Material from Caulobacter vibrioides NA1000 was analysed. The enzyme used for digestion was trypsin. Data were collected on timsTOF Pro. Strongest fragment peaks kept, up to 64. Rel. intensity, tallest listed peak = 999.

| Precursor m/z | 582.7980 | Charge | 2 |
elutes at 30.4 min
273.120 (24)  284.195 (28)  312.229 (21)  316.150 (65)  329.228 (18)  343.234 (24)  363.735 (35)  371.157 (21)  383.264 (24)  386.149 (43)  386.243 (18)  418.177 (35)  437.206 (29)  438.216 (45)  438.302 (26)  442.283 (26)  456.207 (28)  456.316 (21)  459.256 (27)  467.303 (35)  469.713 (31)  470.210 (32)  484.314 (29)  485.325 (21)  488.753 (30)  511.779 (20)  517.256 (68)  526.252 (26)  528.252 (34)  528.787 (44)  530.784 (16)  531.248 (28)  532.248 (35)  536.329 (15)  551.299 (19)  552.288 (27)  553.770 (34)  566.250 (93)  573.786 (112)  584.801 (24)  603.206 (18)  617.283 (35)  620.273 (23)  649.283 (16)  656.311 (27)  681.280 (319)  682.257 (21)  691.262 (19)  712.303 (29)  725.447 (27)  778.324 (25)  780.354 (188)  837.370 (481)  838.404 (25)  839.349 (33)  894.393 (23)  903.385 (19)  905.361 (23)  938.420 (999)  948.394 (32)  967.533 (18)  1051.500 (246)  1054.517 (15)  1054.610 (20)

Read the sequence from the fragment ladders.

Neutral precursor mass: 1163.581 Da, from m/z 582.7980 at charge 2+.

y-ion ladder, read starting at the C-terminus, from H2O plus a proton (19.018):
y 437.206: +418.188 = residues not identified by this step
y 566.250: +129.044 = E
y 681.280: +115.030 = D
y 780.354: +99.074 = V
y 837.370: +57.016 = G
y 938.420: +101.050 = T
y 1051.500: +113.080 = L/I
From the final y ion to the whole peptide (MH+): 113.09 = L/I

Putting the steps together: LLTGVDE[418.188]. This is not a full sequence. Mass does not tell L from I, so L stands for either.

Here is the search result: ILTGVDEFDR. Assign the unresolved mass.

The gap of 418.188 is FDR, calculated 418.196.
Total: 1163.582 Da calculated, 1163.581 Da from the precursor.

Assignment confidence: 99%
What each peak is: y3 (437.21), y4 (566.25), y5 (681.28), y6 (780.35), y7 (837.37), y8 (938.42), y8²⁺ (469.71), y9 (1051.50), y9²⁺ (526.25), b5 (484.31), y2-NH3 (273.12), y9-H2O²⁺ (517.26), a5 (456.32), precursor-H2O²⁺ (573.79), y8²⁺ 13C (470.21)